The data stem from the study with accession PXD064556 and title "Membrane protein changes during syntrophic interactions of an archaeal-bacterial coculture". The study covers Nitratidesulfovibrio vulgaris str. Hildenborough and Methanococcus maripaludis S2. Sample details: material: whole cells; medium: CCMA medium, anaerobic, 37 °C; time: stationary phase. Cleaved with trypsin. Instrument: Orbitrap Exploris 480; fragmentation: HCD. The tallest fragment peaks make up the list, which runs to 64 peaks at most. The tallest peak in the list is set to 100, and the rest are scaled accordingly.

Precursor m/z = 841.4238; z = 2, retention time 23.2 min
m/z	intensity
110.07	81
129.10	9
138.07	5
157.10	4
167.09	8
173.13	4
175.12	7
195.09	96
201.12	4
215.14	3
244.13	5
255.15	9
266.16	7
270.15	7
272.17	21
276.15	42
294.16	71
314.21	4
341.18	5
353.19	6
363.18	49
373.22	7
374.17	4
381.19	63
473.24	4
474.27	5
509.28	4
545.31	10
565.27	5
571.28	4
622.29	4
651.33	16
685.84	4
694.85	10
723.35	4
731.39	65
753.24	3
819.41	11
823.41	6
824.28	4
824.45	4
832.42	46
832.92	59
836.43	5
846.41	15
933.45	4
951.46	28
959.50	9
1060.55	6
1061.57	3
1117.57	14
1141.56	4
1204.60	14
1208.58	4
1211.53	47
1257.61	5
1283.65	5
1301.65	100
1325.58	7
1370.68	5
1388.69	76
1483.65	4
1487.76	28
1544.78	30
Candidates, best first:
- HGVSPSGTIDWATTPR | 99%
Molecular formula: C73H112N22O24
Precursor mass error: +6.6 ppm
Bond coverage: 15 of 15
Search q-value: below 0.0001
Protein match: ABC transporter, periplasmic substrate-binding protein (DVU_3162, Q725I7)
Precursor neutral mass: 1680.833 Da
Peaks accounted for:
m/z 175.12: y1+ +R
m/z 272.17: y2+ +P
m/z 373.22: y3+ +T
m/z 474.27: y4+ +T
m/z 545.31: y5+ +A
m/z 731.39: y6+ +W
m/z 846.41: y7+ +D
m/z 959.50: y8+ +I
m/z 1060.55: y9+ +T
m/z 1117.57: y10+ +G
m/z 1204.60: y11+ +S
m/z 1301.65: y12+ +P
m/z 651.33: y12++
m/z 1388.69: y13+ +S
m/z 694.85: y13++
m/z 1487.76: y14+ +V
m/z 1544.78: y15+ +G
m/z 195.09: b2+ +HG
m/z 294.16: b3+ +V
m/z 381.19: b4+ +S
m/z 565.27: b6+ +PS
m/z 622.29: b7+ +G
m/z 723.35: b8+ +T
m/z 836.43: b9+ +I
m/z 951.46: b10+ +D
m/z 1208.58: b12+ +WA
m/z 255.15: y2-NH3+
m/z 1283.65: y12-H2O+
m/z 1370.68: y13-H2O+
m/z 685.84: y13-H2O++
m/z 276.15: b3-H2O+
m/z 363.18: b4-H2O+
m/z 933.45: b10-H2O+
m/z 167.09: a2+
m/z 266.16: a3+
m/z 353.19: a4+
m/z 832.42: precursor-H2O++
m/z 129.10: GV-CO internal
m/z 157.10: GV internal
m/z 215.14: TI internal
m/z 244.13: GVS internal
m/z 341.18: GVSP internal
m/z 571.28: PSGTID internal
m/z 110.07: immonium H
m/z 832.92: precursor-H2O++ isotope